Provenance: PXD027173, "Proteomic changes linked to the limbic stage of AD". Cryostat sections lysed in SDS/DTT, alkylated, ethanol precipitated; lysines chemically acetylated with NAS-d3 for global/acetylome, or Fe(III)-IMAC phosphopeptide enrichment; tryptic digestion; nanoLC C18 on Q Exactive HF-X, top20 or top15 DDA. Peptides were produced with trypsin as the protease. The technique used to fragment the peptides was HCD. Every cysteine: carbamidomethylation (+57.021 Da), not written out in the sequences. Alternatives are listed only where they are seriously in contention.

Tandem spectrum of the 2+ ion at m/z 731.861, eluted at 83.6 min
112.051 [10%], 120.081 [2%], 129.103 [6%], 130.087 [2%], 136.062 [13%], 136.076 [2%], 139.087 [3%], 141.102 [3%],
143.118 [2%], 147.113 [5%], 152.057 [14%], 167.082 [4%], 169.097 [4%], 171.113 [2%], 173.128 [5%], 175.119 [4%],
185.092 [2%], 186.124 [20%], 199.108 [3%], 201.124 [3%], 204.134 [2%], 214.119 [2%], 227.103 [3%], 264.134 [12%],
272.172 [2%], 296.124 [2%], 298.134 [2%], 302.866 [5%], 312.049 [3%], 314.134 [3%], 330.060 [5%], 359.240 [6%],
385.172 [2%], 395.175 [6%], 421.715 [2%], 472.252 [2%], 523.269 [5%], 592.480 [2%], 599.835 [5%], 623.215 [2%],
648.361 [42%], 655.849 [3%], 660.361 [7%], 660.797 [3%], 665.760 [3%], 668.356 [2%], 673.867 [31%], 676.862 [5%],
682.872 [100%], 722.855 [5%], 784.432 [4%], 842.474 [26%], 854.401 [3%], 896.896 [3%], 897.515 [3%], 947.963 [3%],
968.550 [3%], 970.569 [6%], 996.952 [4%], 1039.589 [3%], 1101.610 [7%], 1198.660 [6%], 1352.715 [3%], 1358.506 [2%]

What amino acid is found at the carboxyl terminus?
R, arginine.

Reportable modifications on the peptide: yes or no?
Yes, as follows: phosphorylation on S1.

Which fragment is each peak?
[(175.119, "y1 +R"), (359.240, "y3 +AI"), (842.474, "y8"), (970.569, "y9 +K"), (1101.610, "y10 +M"), (1198.660, "y11 +P"), (599.835, "y11++"), (648.361, "y12++ +P"), (167.082, "b2-H3PO4"), (264.134, "b3-H3PO4"), (395.175, "b4-H3PO4"), (523.269, "b5-H3PO4"), (682.872, "p-H3PO4++"), (722.855, "p-H2O++"), (185.092, "int PS")]

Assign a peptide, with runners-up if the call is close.
S(+79.97)PPMKPSALDAIR
P(correct): 99%

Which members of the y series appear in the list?
y1, y3, y8, y9, y10, y11 and y12.

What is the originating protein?
Reticulon-1 (RTN1, Q16799), residues 487 to 499.

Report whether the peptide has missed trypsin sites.
None.

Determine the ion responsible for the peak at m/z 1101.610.
m/z 1101.610 is assigned as y10, that is, the last 10 residues (MKPSALDAIR), charge 1+.